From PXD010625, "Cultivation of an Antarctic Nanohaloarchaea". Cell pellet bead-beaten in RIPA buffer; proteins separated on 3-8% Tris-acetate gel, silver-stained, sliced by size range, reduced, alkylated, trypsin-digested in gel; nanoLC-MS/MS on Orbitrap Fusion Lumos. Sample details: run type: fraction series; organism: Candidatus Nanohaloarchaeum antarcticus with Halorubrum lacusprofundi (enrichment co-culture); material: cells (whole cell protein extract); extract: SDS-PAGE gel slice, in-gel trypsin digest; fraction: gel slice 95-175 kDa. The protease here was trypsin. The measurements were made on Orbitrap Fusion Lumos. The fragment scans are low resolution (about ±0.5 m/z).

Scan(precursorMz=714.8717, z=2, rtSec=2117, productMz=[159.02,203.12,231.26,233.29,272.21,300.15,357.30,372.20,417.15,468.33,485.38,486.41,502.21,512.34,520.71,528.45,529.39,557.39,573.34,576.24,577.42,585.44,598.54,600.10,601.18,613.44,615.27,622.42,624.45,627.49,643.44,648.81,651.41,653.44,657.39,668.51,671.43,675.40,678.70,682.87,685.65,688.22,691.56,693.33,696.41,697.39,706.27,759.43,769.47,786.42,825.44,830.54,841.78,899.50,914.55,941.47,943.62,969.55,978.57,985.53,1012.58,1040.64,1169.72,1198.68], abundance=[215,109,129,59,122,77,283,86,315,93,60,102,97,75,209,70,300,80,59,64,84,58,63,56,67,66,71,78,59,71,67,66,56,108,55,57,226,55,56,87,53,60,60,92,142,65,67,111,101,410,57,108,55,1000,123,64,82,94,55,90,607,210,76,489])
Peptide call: TEWILDNAEPLK 0.99
Modifications: none; Theoretical neutral mass: 1427.7296 Da; Mass error: -0.6 ppm; Backbone bonds with an ion: 9 of 11; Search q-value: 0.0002; Order not fixed by the main ion series: T1-E2, L11-K12
Peaks accounted for:
y(3): 357.30
y(4): 486.41
y(5): 557.39
y(6): 671.43
y(7): 786.42
y(8): 899.50
y(9): 1012.58
y(10): 1198.68
y(10) 2+: 600.10
b(2): 231.26
b(3): 417.15
b(5): 643.44
b(8): 943.62
b(10): 1169.72
y(4)-H2O: 468.33
y(6)-H2O: 653.44
y(7)-NH3: 769.47
b(4)-H2O: 512.34
a(2): 203.12
a(4): 502.21
immonium W: 159.02